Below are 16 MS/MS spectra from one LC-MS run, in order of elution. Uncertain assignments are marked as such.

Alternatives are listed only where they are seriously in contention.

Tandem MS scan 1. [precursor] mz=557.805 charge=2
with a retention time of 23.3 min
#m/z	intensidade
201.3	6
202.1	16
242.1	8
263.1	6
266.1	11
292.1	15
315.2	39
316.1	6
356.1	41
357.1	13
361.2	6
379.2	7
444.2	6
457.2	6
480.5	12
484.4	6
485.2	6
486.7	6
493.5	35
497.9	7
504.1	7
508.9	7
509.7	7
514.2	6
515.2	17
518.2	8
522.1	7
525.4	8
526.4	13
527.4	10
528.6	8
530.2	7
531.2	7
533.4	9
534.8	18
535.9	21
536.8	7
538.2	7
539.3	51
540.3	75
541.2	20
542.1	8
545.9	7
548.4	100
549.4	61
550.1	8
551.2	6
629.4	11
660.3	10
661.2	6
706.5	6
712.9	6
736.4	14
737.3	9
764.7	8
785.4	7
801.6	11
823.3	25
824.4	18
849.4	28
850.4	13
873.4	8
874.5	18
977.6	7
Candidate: HQIIFEATR
Reliability: 85%
Alternatives: none
Intensity explained: 20%; Residues the ladder does not order: I4-R9
Marked peaks: 548.4 [parent-H2O²⁺] | 849.4 [y7] | 736.4 [y6] | 850.4 [y7 M+1] | 266.1 [b2] | 737.3 [y6 M+1] | 379.2 [b3] | 977.6 [y8] | 361.2 [b3-H2O]

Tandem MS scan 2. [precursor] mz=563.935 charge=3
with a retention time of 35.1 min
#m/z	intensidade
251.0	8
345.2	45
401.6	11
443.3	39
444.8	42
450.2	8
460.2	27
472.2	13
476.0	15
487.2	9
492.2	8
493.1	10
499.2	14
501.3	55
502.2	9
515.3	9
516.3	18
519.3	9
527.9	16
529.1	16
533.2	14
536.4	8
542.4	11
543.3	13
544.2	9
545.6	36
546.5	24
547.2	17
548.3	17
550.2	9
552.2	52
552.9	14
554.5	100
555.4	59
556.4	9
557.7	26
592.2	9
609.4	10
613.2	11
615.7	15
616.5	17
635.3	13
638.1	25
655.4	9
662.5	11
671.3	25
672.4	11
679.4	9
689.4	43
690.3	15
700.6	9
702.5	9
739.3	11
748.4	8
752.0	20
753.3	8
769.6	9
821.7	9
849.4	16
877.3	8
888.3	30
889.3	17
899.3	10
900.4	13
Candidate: TGGM[Oxidation]AGGGPDALQTDGLR
Reliability: 90%
Alternatives: none
Intensity explained: 30%; Residues the ladder does not order: T1-G7, G8-A11, Q13-T14, G16-R18
Marked peaks: 501.3 [b12²⁺] | 345.2 [y3] | 689.4 [y6] | 444.8 [b11²⁺] | 888.3 [b11] | 460.2 [y4] | 671.3 [y6-H2O] | 889.3 [b11 M+1] | 548.3 [b7] | 690.3 [y6 M+1] | 615.7 [b14²⁺] | 543.3 [y10²⁺ or y5-H2O] | 672.4 [y6-H2O M+1]

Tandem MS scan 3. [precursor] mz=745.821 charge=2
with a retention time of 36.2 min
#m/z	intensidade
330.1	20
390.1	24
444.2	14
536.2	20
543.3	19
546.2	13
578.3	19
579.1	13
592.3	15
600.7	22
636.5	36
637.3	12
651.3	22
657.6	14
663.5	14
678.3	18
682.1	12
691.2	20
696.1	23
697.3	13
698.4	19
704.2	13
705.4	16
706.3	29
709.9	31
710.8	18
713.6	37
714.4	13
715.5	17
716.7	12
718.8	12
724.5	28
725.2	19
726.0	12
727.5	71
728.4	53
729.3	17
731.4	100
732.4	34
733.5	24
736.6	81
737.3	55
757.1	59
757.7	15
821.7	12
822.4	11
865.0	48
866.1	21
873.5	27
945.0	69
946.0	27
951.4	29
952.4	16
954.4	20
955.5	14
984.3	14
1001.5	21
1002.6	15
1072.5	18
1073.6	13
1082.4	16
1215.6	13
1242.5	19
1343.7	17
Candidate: M[Oxidation]TC[Carbamidomethyl]MGYPGTTLDK
Reliability: 90%
Alternatives: none
Intensity explained: 20%; Residues the ladder does not order: G5-Y6, P7-K13
Marked peaks: 731.4 [y7] | 736.6 [parent-H2O²⁺] | 732.4 [y7 M+1] | 951.4 [y9] | 1242.5 [y11] | 1343.7 [y12] | 952.4 [y9 M+1] | 1082.4 [y10]

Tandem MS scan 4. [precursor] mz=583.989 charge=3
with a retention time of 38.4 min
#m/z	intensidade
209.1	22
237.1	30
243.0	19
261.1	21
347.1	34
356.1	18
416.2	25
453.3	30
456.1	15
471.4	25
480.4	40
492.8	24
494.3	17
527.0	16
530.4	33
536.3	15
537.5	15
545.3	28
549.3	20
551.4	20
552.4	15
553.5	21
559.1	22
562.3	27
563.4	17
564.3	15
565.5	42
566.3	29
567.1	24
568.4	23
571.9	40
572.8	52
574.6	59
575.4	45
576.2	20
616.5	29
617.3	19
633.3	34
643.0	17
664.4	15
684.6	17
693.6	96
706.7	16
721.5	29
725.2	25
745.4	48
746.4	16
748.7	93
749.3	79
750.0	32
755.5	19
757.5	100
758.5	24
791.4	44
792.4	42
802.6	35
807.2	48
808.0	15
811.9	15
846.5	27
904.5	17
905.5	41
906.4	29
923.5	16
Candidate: HVQPTLDLTEAELRK
Reliability: 99%
Alternatives: none
Intensity explained: 30%; Residues the ladder does not order: P4-D7, L13-R14
Marked peaks: 757.5 [y13²⁺] | 693.6 [y12²⁺] | 745.4 [y6] | 807.2 [y14²⁺] | 791.4 [b7] | 480.4 [y8²⁺] | 802.6 [b14²⁺] | 237.1 [b2] | 616.5 [y5] | 545.3 [y4] | 846.5 [y7] | 416.2 [y3] | 904.5 [b8] | 746.4 [y6 M+1]

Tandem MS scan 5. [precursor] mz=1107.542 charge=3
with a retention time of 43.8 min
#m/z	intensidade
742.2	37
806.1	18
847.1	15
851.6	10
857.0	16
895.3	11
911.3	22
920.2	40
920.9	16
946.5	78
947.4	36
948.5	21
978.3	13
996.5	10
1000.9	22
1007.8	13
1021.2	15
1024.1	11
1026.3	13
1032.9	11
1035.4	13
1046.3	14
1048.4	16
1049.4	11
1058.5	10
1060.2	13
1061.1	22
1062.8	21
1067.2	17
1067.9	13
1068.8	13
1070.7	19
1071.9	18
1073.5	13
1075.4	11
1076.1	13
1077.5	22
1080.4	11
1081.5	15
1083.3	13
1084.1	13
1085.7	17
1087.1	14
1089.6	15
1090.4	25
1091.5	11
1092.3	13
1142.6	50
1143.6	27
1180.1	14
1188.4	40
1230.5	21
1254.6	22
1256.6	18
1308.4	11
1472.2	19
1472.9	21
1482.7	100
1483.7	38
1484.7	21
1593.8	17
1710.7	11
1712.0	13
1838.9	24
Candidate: M[Oxidation]TEPSSVNPRPAAASVVQPENPVPAAQDTTDK
Reliability: 90%
Alternatives: none
Intensity explained: 44%; Residues the ladder does not order: M1-E3, P4-N8, P9-Q18, P19-E20, P22-V23, P24-K32
Marked peaks: 1482.7 [y14] | 946.5 [y9] | 1142.6 [y11] | 920.2 [b18²⁺] | 1188.4 [b23²⁺] | 1483.7 [y14 M+1] | 742.2 [y14²⁺] | 947.4 [y9 M+1] | 1143.6 [y11 M+1] | 1838.9 [b18] | 1230.5 [y24²⁺] | 1472.2 [y29²⁺] | 1256.6 [y12] | 1593.8 [y15-NH3 or b16-H2O] | 1032.9 [b20²⁺] | 1024.1 [b20-H2O²⁺]

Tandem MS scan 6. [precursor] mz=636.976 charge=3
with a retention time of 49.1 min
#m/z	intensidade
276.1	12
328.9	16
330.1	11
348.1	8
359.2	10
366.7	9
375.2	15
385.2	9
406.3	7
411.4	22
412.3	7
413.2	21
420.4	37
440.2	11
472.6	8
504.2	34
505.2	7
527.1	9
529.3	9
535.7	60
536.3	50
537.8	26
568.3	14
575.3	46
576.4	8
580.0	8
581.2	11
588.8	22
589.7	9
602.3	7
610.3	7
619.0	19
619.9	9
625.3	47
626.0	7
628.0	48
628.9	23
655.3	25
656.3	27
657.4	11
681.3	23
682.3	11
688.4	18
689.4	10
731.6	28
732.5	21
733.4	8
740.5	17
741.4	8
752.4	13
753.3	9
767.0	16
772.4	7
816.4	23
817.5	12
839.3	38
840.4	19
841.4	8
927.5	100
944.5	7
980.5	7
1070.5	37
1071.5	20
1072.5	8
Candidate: QPGFPQPSPSDDPSLSPR
Reliability: 90%
Alternatives: none
Intensity explained: 34%; Residues the ladder does not order: Q1-F4, P5-Q6, P9-D12, P13-L15, S16-R18
Marked peaks: 535.7 [y10²⁺] | 628.0 [y12²⁺] | 839.3 [b8] | 1070.5 [y10] | 420.4 [b8²⁺] | 656.3 [y6] | 655.3 [b6] | 413.2 [b4-NH3] | 1071.5 [y10 M+1] | 840.4 [b8 M+1] | 740.5 [y14²⁺] | 767.0 [b15-H2O²⁺] | 328.9 [y6²⁺] | 752.4 [b7] | 657.4 [y6 M+1] | 359.2 [y3]

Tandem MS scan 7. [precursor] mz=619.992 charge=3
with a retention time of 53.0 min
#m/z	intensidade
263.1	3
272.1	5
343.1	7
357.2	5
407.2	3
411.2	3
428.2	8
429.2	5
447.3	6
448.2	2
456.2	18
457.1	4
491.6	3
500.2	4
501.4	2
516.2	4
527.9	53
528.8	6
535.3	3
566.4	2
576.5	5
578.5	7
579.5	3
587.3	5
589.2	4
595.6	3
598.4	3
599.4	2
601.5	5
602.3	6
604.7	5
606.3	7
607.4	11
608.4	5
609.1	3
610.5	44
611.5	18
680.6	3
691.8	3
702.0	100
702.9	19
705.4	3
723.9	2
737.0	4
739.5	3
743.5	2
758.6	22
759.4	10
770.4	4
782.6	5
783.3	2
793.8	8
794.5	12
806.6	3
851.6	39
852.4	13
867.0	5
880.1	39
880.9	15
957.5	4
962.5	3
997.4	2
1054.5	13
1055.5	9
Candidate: NEVISLVEANGVGGATSLQ
Reliability: 50%
Alternatives: none
Marked peaks: 456.2 [b4] | 428.2 [a4] | 343.1 [b3] | 457.1 [b4 M+1]

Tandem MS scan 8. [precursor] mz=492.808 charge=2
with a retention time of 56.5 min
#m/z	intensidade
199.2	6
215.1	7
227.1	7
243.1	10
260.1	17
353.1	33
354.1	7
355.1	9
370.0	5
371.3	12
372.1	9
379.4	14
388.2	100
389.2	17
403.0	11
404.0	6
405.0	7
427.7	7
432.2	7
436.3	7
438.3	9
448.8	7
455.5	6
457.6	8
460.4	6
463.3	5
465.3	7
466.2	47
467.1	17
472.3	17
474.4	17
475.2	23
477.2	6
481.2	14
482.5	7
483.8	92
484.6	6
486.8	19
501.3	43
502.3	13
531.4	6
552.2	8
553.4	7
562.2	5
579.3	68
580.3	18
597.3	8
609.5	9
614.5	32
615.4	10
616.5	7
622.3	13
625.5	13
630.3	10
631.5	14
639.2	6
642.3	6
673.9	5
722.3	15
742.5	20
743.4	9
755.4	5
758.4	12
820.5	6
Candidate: EIQLLQLK
Reliability: 99%
Alternatives: none
Intensity explained: 57%; Residues the ladder does not order: E1-I2, L7-K8
Marked peaks: 388.2 [y3] | 483.8 [parent-H2O²⁺] | 579.3 [b5-H2O] | 466.2 [b4-H2O] | 501.3 [y4] | 353.1 [b3-H2O] | 614.5 [y5] | 742.5 [y6] | 260.1 [y2] | 389.2 [y3 M+1] | 467.1 [b4-H2O M+1] | 502.3 [y4 M+1] | 371.3 [b3 or y3-NH3] | 243.1 [b2] | 615.4 [y5 M+1] | 743.4 [y6 M+1] | 215.1 [a2] | 820.5 [b7-H2O]

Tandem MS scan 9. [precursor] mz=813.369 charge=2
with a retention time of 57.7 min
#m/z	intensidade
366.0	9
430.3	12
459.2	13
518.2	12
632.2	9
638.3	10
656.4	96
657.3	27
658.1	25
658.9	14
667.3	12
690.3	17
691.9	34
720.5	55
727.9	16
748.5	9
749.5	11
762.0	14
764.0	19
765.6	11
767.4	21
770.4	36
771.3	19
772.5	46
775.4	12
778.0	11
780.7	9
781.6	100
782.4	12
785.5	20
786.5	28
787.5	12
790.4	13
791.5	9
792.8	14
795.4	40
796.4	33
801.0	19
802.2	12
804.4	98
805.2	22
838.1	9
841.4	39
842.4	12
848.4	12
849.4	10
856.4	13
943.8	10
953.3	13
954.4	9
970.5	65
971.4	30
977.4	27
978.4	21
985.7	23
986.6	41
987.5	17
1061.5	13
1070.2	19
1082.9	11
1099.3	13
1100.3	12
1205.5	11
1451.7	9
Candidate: EYQDIEEM[Oxidation]IFHR
Reliability: 90%
Alternatives: none
Intensity explained: 14%; Residues the ladder does not order: E1-Y2, D4-I5, E7-I9, F10-H11
Marked peaks: 804.4 [parent-H2O²⁺] | 977.4 [y7] | 459.2 [y3] | 667.3 [y10²⁺] | 518.2 [b4-H2O] | 848.4 [y6] | 1205.5 [y9] | 1451.7 [b11] | 632.2 [b5-NH3]

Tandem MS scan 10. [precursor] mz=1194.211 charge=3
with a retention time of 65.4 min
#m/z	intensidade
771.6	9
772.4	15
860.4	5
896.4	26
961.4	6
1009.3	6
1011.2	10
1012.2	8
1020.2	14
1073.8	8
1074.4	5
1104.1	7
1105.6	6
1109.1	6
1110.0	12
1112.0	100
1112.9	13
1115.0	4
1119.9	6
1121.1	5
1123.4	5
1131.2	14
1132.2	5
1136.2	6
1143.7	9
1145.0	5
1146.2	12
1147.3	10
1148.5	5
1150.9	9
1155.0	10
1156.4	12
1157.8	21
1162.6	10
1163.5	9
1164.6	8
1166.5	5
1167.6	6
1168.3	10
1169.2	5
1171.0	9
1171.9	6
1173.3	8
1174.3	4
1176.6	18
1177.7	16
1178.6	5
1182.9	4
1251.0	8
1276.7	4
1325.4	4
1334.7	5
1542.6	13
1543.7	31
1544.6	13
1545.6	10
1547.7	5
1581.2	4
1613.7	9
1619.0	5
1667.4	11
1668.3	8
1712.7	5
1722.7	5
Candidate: TFPPEEEAETHAELEEQAPEGADIQNVEDEVK
Reliability: 60%
Alternatives: none
Marked peaks: 1020.2 [b18²⁺] | 1542.6 [y14] | 1011.2 [b18-H2O²⁺] | 1613.7 [y15] | 1073.8 [y9 or y29-NH3³⁺]

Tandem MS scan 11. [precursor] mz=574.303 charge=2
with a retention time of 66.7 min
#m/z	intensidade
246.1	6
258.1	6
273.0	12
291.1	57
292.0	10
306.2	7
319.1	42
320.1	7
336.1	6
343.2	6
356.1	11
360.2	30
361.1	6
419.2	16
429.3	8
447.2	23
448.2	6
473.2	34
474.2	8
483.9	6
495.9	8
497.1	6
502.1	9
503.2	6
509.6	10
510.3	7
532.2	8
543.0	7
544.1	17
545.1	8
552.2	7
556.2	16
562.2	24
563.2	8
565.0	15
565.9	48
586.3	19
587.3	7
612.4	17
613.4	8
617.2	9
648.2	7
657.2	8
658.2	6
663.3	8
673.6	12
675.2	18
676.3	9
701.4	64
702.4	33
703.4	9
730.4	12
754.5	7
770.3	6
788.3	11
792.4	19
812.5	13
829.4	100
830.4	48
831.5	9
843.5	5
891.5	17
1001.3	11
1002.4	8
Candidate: EIGFDLINQV
Reliability: 40%
Alternatives: EIGFDLNIQV [35%]
These differ by one swap of neighbours.
Marked peaks under the best match: 701.4 [y6] | 473.2 [y4] | 702.4 [y6 M+1] | 360.2 [y3] | 562.2 [b5] | 447.2 [b4] | 586.3 [y5] | 675.2 [b6] | 419.2 [a4] | 788.3 [b7] | 676.3 [b6 M+1] | 657.2 [b6-H2O] | 429.3 [b4-H2O] | 474.2 [y4 M+1] | 563.2 [b5 M+1] | 587.3 [y5 M+1] | 770.3 [b7-H2O] | 343.2 [y3-NH3] | 246.1 [y2] | 361.1 [y3 M+1] | 448.2 [b4 M+1]

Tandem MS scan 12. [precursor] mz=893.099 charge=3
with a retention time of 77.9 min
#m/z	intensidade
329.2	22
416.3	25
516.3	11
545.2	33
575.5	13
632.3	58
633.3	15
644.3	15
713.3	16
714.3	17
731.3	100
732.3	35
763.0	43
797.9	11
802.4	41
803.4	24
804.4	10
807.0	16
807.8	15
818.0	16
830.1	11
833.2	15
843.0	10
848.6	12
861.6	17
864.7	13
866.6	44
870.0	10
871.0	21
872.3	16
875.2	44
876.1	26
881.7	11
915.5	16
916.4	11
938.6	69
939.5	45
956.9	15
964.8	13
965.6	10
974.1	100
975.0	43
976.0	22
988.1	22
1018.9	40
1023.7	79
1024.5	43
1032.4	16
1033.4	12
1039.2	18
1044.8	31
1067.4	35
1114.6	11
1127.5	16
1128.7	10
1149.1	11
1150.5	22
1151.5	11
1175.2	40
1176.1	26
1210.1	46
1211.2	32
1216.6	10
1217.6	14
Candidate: GLGDIFQPM[Oxidation]TTEEQAQLAVSESGPR
Reliability: 90%
Alternatives: none
Intensity explained: 44%; Residues the ladder does not order: G1-Q14, A18-V19, G23-R25
Marked peaks: 974.1 [y18²⁺ or b18²⁺] | 731.3 [y7 or b7] | 1023.7 [b19²⁺] | 938.6 [b17²⁺] | 632.3 [y6] | 802.4 [y8] | 1175.2 [b22²⁺] | 1067.4 [b20²⁺] | 545.2 [y5] | 416.3 [y4] | 803.4 [y8 M+1] | 329.2 [y3] | 714.3 [b7-NH3 or y7-NH3] | 915.5 [y9] | 818.0 [b15²⁺] | 713.3 [b7-H2O or y7-H2O] | 633.3 [y6 M+1] | 916.4 [y9 M+1] | 1114.6 [y11] | 843.0 [y16-H2O²⁺]

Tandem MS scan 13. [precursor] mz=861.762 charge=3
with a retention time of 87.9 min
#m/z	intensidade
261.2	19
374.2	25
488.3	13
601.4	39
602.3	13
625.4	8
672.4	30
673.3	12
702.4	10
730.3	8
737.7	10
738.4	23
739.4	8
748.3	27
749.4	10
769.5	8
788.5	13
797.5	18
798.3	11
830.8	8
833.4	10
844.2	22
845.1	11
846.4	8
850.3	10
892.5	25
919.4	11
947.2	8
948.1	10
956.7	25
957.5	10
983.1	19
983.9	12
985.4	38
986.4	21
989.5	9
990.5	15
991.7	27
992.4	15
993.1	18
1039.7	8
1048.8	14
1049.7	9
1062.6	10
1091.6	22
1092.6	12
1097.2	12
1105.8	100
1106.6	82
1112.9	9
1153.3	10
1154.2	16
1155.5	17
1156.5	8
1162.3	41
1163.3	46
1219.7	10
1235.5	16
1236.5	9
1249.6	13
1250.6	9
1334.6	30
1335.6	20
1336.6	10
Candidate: LFVQLAGDDM[Oxidation]EVSATELM[Oxidation]NILNK
Reliability: 99%
Alternatives: none
Intensity explained: 51%; Residues the ladder does not order: L1-Q4, L5-A6, G7-V12, S13-A14, E16-L17, M18-I20, L21-K23
Marked peaks: 1105.8 [b20²⁺] | 1162.3 [y21²⁺ or b21²⁺] | 601.4 [y5 or b5] | 1334.6 [b12] | 672.4 [b6] | 748.3 [y6] | 956.7 [y17²⁺] | 374.2 [y3] | 1091.6 [y9] | 1335.6 [b12 M+1] | 983.1 [b18-H2O²⁺ or y18-H2O²⁺] | 261.2 [b2 or y2] | 797.5 [b15²⁺] | 1235.5 [b11 or y22²⁺] | 992.4 [y18²⁺ or b18²⁺] | 990.5 [y8] | 1048.8 [y19²⁺ or b19²⁺] | 1249.6 [y11] | 488.3 [b4] | 788.5 [b15-H2O²⁺] | 1092.6 [y9 M+1] | 673.3 [b6 M+1] | 1153.3 [b21-H2O²⁺ or y21-H2O²⁺] | 749.4 [y6 M+1] | 702.4 [b13-H2O²⁺] | 1250.6 [y11 M+1] | 625.4 [y11²⁺] | 730.3 [y6-H2O or y13-H2O²⁺]

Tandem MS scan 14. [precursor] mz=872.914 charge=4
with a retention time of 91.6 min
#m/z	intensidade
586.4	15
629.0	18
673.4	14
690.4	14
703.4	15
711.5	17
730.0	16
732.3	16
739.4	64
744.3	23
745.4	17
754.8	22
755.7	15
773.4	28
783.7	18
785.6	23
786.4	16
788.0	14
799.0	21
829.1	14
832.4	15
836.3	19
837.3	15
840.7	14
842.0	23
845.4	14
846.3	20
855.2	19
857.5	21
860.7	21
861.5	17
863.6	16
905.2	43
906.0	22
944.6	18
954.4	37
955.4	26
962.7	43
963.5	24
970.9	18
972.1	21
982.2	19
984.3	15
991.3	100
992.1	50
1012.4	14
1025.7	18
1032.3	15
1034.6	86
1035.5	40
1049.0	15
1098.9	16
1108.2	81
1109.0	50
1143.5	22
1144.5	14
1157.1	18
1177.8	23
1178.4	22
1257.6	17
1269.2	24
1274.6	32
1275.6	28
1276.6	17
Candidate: GQVLFNNWDSIFSGDGGQFNTHIPIYSFDGR
Reliability: 90%
Alternatives: none
Intensity explained: 40%; Residues the ladder does not order: G1-N7, W8-I11, G16-I23, Y26-R31
Marked peaks: 991.3 [y18²⁺] | 1034.6 [y19²⁺] | 1108.2 [y20²⁺] | 739.4 [y20³⁺] | 905.2 [y16²⁺] | 962.7 [y17²⁺] | 954.4 [y8] | 1274.6 [b11] | 773.4 [b7] | 1275.6 [b11 M+1] | 955.4 [y8 M+1] | 744.3 [y6] | 1143.5 [b10-H2O or b21²⁺] | 857.5 [y7]

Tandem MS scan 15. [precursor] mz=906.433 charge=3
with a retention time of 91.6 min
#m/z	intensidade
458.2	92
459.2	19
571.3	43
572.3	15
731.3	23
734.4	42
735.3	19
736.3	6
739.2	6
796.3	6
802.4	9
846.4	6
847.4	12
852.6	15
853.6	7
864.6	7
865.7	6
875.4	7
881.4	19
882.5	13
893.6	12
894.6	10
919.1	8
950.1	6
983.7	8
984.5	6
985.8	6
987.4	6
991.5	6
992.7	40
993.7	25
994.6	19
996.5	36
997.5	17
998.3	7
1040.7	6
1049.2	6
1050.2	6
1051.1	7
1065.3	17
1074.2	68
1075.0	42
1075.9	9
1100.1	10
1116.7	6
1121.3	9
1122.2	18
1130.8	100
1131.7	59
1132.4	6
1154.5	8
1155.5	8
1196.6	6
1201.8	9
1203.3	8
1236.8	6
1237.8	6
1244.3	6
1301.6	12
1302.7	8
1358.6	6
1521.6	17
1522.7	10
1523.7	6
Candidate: LTVYSGPEGSYFGYSLDFYIPDAR
Reliability: 99%
Alternatives: none
Intensity explained: 59%; Residues the ladder does not order: L1-G6, P7-E8, G9-S10, S15-L16, P21-R24
Marked peaks: 1130.8 [b20²⁺] | 458.2 [y4] | 1074.2 [b19²⁺] | 571.3 [y5] | 734.4 [y6] | 992.7 [b18²⁺] | 996.5 [y8] | 459.2 [y4 M+1] | 881.4 [y7] | 735.3 [y6 M+1] | 1521.6 [b14] | 997.5 [y8 M+1] | 572.3 [y5 M+1] | 852.6 [b16-H2O²⁺] | 882.5 [y7 M+1] | 847.4 [b8] | 1301.6 [b12] | 1522.7 [b14 M+1] | 919.1 [b17²⁺] | 1154.5 [b11] | 991.5 [b10] | 1196.6 [y10] | 1358.6 [b13] | 1049.2 [y18²⁺]

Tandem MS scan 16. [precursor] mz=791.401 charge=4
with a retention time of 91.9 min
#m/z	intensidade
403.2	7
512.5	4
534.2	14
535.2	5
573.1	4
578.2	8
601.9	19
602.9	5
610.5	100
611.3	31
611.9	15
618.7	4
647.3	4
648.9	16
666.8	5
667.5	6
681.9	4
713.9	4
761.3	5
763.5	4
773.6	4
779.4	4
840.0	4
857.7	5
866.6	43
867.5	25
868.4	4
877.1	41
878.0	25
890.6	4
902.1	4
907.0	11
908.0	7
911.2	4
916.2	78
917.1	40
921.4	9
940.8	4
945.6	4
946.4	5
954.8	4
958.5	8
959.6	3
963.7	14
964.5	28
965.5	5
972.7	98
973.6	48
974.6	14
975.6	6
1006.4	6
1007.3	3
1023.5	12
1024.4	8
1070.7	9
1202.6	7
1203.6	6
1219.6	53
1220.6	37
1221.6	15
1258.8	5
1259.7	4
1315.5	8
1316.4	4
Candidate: FDGILGM[Oxidation]GYPHISVNNVLPVFDNLMQQK
Reliability: 90%
Alternatives: none
Intensity explained: 52%; Residues the ladder does not order: F1-N16, P19-V20, F21-D22, Q26-K28
Marked peaks: 610.5 [y10²⁺] | 972.7 [b18²⁺] | 916.2 [b17²⁺] | 1219.6 [y10] | 866.6 [b16²⁺] | 1220.6 [y10 M+1] | 534.2 [y4] | 963.7 [b18-H2O²⁺] | 1023.5 [y8] | 907.0 [b17-H2O²⁺] | 1070.7 [b20²⁺] | 1024.4 [y8 M+1] | 403.2 [y3] | 1202.6 [y10-NH3] | 1203.6 [y10-NH3 M+1] | 761.3 [y6] | 535.2 [y4 M+1] | 1258.8 [b23²⁺] | 647.3 [y5]

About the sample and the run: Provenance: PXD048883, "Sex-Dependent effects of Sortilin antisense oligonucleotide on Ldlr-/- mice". Sample source (organism): Mus musculus. The sample: material: aortic arch; genotype: Ldlr knockout; medium: high-fat diet; time: 15 weeks of treatment; treatment: control antisense oligonucleotide (ASO-CT). Protease: trypsin. Recorded with CID fragmentation (instrument: Orbitrap Fusion Lumos). Expect fragment mass errors of up to 0.5 m/z.